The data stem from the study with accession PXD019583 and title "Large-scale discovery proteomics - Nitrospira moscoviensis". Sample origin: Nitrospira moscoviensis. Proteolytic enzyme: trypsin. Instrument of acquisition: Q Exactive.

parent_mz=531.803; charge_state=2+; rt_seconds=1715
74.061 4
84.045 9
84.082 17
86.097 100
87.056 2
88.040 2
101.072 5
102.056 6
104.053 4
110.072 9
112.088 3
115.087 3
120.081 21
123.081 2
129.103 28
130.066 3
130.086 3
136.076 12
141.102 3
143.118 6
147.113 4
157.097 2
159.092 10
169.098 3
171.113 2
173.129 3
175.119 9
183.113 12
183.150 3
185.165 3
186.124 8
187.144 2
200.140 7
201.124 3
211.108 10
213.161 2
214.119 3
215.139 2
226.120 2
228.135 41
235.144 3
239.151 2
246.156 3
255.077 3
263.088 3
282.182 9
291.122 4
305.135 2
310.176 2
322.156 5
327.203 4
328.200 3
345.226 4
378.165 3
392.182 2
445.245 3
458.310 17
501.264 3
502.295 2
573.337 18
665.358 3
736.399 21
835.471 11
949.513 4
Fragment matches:
- 246.156: y2
- 345.226: y3
- 458.310: y4
- 573.337: y5
- 736.399: y6
- 835.471: y7
- 949.513: y8
- 228.135: b2
- 327.203: b3
- 328.200: y3-NH3
- 211.108: b2-NH3
- 310.176: b3-NH3
- 200.140: a2
- 185.165: int. IV-CO
- 186.124: int. NV-CO
- 213.161: int. IV
- 214.119: int. NV
- 378.165: int. VYD
- 392.182: int. YDI
- 86.097: Imm-L/I
- 87.056: Imm-N
- 88.040: Imm-D
- 112.088: Imm-R-NH3
- 136.076: Imm-Y
Peptide call: LNVYDIVRA
P(correct): 99%
Mods: none
Molecular formula: C48H79N13O14
Share of listed intensity explained: 56%
Observed mass: 1061.591 Da
Peptide ends: one end was not made by the enzyme